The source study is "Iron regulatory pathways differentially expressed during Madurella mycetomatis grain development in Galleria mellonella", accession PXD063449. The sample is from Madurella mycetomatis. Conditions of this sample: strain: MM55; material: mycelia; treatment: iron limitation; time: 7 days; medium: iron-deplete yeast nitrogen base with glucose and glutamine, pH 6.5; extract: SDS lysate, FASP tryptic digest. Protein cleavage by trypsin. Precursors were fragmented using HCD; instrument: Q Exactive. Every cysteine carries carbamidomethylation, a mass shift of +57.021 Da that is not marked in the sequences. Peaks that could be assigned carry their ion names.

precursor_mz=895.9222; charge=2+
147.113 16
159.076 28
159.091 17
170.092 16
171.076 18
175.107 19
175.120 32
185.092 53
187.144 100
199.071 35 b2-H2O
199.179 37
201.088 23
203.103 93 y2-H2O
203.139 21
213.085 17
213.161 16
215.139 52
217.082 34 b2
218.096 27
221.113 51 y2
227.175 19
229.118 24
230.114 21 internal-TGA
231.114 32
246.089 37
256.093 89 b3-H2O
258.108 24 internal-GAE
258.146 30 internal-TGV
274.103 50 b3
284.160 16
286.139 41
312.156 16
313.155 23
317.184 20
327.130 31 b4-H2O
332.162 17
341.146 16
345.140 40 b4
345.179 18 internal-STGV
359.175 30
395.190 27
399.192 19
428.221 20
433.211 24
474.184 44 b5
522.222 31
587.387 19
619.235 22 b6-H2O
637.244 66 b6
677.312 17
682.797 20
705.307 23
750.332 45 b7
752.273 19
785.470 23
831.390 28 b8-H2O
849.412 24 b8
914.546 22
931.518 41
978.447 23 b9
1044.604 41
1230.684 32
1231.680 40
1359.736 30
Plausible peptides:
* DTGAEYIVESTGVFTTT (99%)
Modifications: none; Monoisotopic mass: 1789.8258 Da; Precursor error: +2.3 ppm; Bonds covered: 9 of 16; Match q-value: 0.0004; From protein: Glyceraldehyde-3-phosphate dehydrogenase (MMYC01_202119, G0Z838); Position in protein: 88-104; Taxon: Madurella mycetomatis; Neutral mass: 1789.830 Da; Termini: one end was not made by the enzyme; Residues the ladder does not order: D1-T2, S10-T15